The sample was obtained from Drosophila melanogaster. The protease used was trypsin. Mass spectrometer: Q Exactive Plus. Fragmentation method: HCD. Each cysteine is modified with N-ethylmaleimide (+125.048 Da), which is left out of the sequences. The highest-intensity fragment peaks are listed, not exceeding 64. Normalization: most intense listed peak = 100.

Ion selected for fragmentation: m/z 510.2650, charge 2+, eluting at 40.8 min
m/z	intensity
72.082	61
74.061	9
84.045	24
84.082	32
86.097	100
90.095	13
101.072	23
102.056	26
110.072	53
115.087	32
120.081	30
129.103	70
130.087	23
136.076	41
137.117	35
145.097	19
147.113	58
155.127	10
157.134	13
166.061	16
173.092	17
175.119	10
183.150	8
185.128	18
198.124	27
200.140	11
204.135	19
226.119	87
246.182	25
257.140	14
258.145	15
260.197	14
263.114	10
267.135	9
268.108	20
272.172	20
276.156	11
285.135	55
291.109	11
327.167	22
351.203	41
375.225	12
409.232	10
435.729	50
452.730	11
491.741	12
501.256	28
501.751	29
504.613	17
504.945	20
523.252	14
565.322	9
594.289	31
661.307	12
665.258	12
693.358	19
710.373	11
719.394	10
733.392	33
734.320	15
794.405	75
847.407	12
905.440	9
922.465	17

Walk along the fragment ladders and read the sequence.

Precursor: m/z 510.2650; charge: 2+; neutral mass: 1018.515 Da.

Reading from the C-terminal end, the y series starts at water plus a proton (19.018):
y1 147.113: +128.095 = K
y2 204.135: +57.022 = G
y3 351.203: +147.068 = F
y5 523.252: +172.049 = a gap consistent with D + G
y6 594.289: +71.037 = A
y7 693.358: +99.069 = V
y8 794.405: +101.047 = T
y9 922.465: +128.060 = Q
Subtracting the last y ion from MH+: 97.06 = P

Reading from the N-terminal end, the b series starts at a proton (1.007):
b2 226.119: +225.112 = a gap consistent with P + Q
b3 327.167: +101.048 = T

Reading, N- to C-terminus: PQTVA{172.049}FGK (unresolved stretches are given as masses).

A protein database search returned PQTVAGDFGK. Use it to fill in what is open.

The gap of 172.049 is GD, calculated 172.048.
The peptide's calculated mass is 1018.508 Da.

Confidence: 99%
Ion assignments: 147.113 (y1), 204.135 (y2), 351.203 (y3), 523.252 (y5), 594.289 (y6), 693.358 (y7), 794.405 (y8), 922.465 (y9), 226.119 (b2), 327.167 (b3), 129.103 (y1-H2O), 130.087 (y1-NH3), 905.440 (y9-NH3), 452.730 (y9-H2O++), 198.124 (a2), 501.256 (prec-H2O++), 501.751 (prec-NH3++), 72.082 (immonium V), 74.061 (immonium T), 84.045 (immonium Q-NH3), 84.082 (immonium K-NH3), 101.072 (immonium Q), 120.081 (immonium F)